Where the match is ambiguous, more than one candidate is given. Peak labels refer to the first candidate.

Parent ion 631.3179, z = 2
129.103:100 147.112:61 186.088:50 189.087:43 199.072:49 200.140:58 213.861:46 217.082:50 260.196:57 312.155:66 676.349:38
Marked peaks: 147.112 (y1 +K) | 260.196 (y2 +L) | 676.349 (y6) | 217.082 (b2 +ES) | 129.103 (y1-H2O) | 199.072 (b2-H2O) | 312.155 (b3-H2O) | 189.087 (a2) | 186.088 (int. AN)
Possible sequences: {"ESLANATADELK": "fairly high, 90%"}
Bond coverage: 4 of 11; Neutral mass: 1260.621 Da; Order not shown by the fragments: E1-S2, L3-A6, T7-E10

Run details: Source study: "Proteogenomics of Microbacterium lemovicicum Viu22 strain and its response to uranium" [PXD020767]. Sample from Microbacterium sp. LEw-1055. Sample details: strain: Viu22. Proteolysis: trypsin. Instrument of acquisition: Q Exactive HF.